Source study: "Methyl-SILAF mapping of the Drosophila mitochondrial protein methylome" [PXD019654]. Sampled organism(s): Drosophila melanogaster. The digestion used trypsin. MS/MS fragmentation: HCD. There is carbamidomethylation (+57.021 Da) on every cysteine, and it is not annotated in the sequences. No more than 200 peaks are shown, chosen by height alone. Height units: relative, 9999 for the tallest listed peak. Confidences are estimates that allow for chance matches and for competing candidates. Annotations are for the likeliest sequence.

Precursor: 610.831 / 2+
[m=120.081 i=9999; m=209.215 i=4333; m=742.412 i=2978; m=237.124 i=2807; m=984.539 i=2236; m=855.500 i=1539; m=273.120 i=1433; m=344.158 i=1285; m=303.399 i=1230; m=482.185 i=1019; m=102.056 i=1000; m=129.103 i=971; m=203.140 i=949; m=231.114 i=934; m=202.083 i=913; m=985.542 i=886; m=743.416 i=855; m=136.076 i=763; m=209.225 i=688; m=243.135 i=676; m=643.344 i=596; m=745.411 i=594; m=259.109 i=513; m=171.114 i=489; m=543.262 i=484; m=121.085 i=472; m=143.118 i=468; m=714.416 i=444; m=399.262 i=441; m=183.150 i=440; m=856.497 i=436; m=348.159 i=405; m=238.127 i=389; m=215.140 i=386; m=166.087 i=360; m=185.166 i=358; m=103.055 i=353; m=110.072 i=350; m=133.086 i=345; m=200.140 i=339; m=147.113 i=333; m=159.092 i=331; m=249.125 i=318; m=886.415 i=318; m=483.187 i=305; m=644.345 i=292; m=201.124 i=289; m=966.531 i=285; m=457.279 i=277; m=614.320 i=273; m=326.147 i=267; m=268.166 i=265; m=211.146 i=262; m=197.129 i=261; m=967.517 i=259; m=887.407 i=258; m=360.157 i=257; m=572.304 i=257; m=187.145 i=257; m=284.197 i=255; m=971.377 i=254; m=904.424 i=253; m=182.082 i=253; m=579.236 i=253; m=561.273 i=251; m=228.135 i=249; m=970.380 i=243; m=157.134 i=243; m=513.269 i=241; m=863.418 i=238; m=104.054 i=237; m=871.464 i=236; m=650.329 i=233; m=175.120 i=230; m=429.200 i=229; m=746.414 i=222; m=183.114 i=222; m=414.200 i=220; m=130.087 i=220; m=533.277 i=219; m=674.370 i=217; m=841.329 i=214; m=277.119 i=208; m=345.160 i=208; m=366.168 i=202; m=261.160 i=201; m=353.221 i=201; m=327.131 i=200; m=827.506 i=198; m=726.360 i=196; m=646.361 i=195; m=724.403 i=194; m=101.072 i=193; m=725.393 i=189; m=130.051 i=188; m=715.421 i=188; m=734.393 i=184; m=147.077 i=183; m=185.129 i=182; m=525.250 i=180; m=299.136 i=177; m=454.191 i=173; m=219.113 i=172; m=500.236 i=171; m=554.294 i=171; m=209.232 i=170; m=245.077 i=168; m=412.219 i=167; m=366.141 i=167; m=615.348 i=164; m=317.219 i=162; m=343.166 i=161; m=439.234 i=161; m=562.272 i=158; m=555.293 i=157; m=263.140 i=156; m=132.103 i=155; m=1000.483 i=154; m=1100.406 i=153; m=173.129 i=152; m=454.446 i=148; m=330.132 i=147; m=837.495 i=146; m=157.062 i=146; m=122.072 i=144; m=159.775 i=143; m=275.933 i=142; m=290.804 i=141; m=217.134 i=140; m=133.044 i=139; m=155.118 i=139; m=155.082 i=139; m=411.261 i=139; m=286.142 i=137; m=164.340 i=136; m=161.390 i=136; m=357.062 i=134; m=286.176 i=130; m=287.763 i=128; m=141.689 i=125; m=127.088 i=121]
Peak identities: 120.081 -> imm(F); 742.412 -> b7; 237.124 -> y2; 984.539 -> b9; 855.500 -> b8; 102.056 -> imm(E); 985.542 -> b9 isotope; 743.416 -> b7 isotope; 643.344 -> b6; 121.085 -> imm(F) isotope; 714.416 -> a7; 856.497 -> b8 isotope; 348.159 -> y3-H2O; 238.127 -> y2 isotope; 644.345 -> b6 isotope; 966.531 -> b9-H2O; 457.279 -> b4; 967.517 -> b9-NH3; 572.304 -> b5; 284.197 -> int(AVI); 414.200 -> int(NLDA); 366.168 -> y3; 827.506 -> a8; 724.403 -> b7-H2O; 715.421 -> a7 isotope; 219.113 -> y2-H2O; 554.294 -> b5-H2O; 615.348 -> a6; 286.142 -> int(DAV)
Top hit: KTNLDAVIEFA
ID confidence: 0.99
Mods: none
Calculated monoisotopic mass: 1219.6449 Da
Intensity explained: 43%
Bond coverage: 6 of 10
Protein match: Adenylate kinase 2 (Ak2, Q9U915)
Position in protein: 122-132
Taxon: Drosophila melanogaster
Termini: one end was not made by the enzyme
Order not fixed by the main ion series: K1-L4, F10-A11